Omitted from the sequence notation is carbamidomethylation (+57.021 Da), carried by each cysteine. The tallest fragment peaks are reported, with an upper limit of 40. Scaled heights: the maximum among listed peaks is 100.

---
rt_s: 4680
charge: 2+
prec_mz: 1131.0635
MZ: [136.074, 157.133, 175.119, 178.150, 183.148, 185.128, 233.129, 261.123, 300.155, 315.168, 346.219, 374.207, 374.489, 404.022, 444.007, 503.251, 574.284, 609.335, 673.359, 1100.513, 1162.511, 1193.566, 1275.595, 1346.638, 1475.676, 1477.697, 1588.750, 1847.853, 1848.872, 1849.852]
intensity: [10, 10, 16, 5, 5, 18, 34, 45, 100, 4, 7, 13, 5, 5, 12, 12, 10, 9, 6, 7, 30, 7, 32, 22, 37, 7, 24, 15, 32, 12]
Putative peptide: LADLPYIEALCYTELGYTR
Reliability: 0.99
Modifications: only the fixed ones
Elemental formula: C103H157N23O32S
Calculated mass: 2260.1086 Da
Neutral mass: 2260.112 Da
Order not fixed by the main ion series: L1-A2, P5-Y6, C11-E14, L15-T18
Annotation: Y immonium at 136.07 | a(2) at 157.13 | y(1) at 175.12 | b(2) at 185.13 | int(PY-CO) at 233.13 | int(PY) at 261.12 | b(3) at 300.16 | int(LPY) at 374.21 | int(PYIE) at 503.25 | int(PYIEA) at 574.28 | y(5) at 609.34 | b(6) at 673.36 | y(9) at 1162.51 | y(10) at 1275.60 | y(11) at 1346.64 | y(12) at 1475.68 | y(13) at 1588.75 | y(15) at 1848.87

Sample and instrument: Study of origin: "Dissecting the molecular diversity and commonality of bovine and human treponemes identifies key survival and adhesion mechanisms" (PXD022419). Recorded for this sample: material: cell pellet. Cleavage enzyme: trypsin. Data acquired on Q Exactive.